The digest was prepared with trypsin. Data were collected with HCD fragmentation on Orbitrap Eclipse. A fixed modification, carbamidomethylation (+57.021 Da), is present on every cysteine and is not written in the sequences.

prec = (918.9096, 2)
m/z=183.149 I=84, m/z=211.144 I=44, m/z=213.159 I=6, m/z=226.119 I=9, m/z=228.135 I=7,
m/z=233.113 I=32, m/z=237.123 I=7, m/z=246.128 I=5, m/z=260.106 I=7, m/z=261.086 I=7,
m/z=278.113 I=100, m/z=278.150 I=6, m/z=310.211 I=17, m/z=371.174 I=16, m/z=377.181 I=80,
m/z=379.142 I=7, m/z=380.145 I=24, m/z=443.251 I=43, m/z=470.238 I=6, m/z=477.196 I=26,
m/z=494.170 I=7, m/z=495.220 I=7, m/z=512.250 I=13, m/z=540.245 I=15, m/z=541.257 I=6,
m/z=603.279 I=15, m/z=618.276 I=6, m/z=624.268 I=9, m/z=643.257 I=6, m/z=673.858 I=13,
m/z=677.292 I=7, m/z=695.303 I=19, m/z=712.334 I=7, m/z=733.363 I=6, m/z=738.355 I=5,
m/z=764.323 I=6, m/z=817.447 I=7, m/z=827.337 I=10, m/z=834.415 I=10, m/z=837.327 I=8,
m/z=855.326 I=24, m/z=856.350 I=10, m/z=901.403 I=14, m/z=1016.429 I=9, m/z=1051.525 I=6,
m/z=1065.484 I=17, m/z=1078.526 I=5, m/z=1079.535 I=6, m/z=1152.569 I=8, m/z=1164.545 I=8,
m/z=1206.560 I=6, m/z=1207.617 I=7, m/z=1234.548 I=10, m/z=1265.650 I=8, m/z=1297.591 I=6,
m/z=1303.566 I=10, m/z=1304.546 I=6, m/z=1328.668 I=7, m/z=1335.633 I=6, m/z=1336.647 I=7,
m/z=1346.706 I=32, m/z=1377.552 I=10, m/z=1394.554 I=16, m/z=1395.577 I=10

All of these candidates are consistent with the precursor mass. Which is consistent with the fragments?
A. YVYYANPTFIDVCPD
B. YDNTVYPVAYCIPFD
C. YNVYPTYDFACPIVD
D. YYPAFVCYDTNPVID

Option C, YNVYPTYDFACPIVD.

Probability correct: 0.99
Annotated peaks: y2 at 233.113, b2-H2O at 260.106, b2-NH3 at 261.086, b2 at 278.113, internal-PIV at 310.211, internal-CPI at 371.174, b3 at 377.181, internal-FAC at 379.142, internal-TYD at 380.145, y4 at 443.251, internal-PTYD at 477.196, internal-DFAC at 494.170, a4 at 512.250, b4 at 540.245, y5 at 603.279, internal-PTYDF at 624.268, internal-PTYDFA at 695.303, b6 at 738.355, b7 at 901.403, b8 at 1016.429, b10 at 1234.548, y11 at 1297.591, b11-NH3 at 1377.552, b11 at 1394.554